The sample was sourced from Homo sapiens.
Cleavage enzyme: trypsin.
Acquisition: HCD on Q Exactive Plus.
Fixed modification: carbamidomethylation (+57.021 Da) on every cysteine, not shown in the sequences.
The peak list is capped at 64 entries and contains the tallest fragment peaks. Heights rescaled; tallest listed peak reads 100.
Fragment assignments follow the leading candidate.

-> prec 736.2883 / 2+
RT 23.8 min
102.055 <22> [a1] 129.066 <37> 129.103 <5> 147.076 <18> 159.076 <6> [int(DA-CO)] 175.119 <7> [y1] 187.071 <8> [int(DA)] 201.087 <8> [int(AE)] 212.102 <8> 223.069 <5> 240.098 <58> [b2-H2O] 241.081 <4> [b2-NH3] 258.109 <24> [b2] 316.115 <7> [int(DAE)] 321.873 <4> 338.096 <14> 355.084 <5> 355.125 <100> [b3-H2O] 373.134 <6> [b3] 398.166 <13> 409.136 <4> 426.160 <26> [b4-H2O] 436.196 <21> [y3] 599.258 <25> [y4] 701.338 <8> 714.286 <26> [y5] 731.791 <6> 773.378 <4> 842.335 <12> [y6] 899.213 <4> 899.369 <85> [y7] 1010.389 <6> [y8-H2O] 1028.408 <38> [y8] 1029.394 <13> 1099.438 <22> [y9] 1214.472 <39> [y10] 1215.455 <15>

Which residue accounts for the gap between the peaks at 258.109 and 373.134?
The spacing of 115.025 matches aspartate (D), whose residue mass is 115.027.

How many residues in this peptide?
Residue count: 12.

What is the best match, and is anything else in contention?
EQDAEGQDYCTR
Conf.: very strong